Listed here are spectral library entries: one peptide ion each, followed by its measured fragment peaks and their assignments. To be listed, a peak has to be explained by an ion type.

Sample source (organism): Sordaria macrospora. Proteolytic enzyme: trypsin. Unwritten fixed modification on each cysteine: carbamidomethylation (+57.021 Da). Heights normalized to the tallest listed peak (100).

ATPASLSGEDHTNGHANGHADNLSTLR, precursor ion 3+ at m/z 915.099
238.119[12.5][int(PAS-H2O)] 252.135[11.3][b_3-H2O] 256.129[34.1][int(PAS)] 270.145[5.6][b_3] 369.214[7.0][int(PASL)]
410.204[4.8][b_5-H2O] 456.244[7.1][int(PASLS)] 523.288[7.8][b_6-H2O] 703.410[42.5][y_6] 818.435[25.7][y_7]
857.732[30.9][y_25+++] 889.476[26.1][y_8] 899.423[10.7][y_17-NH3++] 909.418[9.3][parent-NH3+++] 965.448[5.3][y_18++]
1026.533[11.4][y_9] 1083.558[16.8][y_10] 1092.983[6.3][y_21-H2O++] 1102.000[25.7][y_21++] 1158.536[7.3][y_22++]
1197.585[32.9][y_11] 1202.049[12.8][y_23++] 1237.576[6.4][y_24++] 1268.631[36.6][y_12] 1277.590[17.9][y_25-NH3++]
1796.836[12.9][y_17-H2O] 1814.866[41.0][y_17] 2098.923[21.6][y_20-NH3] 2115.952[100.0][y_20] 2184.983[51.2][y_21-H2O]
2299.048[11.0][y_22-NH3] 2316.063[12.7][y_22] 2385.063[27.1][y_23-H2O] 2403.088[67.7][y_23] 2672.212[11.4][y_26]
Reliability: secure